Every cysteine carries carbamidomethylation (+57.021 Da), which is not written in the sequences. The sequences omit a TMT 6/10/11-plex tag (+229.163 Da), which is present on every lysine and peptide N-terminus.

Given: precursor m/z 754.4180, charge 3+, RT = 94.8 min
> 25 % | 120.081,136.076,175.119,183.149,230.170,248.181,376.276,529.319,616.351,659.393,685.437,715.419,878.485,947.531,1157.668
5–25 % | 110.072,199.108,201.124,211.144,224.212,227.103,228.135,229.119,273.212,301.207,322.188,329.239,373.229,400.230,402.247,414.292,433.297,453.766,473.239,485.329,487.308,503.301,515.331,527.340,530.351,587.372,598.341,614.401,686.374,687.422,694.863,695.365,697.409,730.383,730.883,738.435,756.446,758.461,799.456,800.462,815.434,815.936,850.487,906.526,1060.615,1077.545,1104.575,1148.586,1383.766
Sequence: AIDSVYPEPLFDAVLVQR
Certainty: secure, 99%
Not ruled out: none found
Modifications: only the fixed ones | Chemical formula: C102[13C]4H166N23[15N]O30 | Theoretical neutral mass: 2260.2306 Da | Precursor mass error: +0.7 ppm | Explained intensity: 63% | Bond coverage: 15 of 17 | Protein's organism: Synechococcus elongatus | Neutral mass: 2260.232 Da | Residues whose order the peaks leave open: P7-E8, V16-Q17
Peak assignments:
- 230.170: intact tag
- 136.076: imm Y
- 616.351: b4
- 715.419: b5
- 1157.668: y10
- 175.119: y1
- 120.081: imm F
- 685.437: y6
- 878.485: b6
- 947.531: y8
- 529.319: b3
- 183.149: internal PL-CO
- 227.103: internal PE
- 800.462: y7
- 687.422: a5
- 211.144: internal PL
- 199.108: internal PE-CO
- 301.207: b1
- 414.292: b2
- 1383.766: y12
- 1060.615: y9
- 515.331: y4
- 598.341: b4-H2O
- 697.409: b5-H2O
- 1104.575: b8
- 850.487: a6
- 201.124: internal ID-CO
- 229.119: internal ID
- 473.239: internal PLFD
- 614.401: y5
- 228.135: internal VQ
- 273.212: a1
- 402.247: y3

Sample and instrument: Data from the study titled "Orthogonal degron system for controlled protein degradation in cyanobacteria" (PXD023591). In terms of species, the sample is from Synechococcus elongatus PCC 7942 = FACHB-805. Sample details: strain: PCC 7942; method: TMT labelling, nanoLC-MS/MS Q Exactive HF-X, HCD DDA; mixed conditions: uninduced, 2 h induced, 4 h induced degron system (3 replicates each). Digestion: trypsin.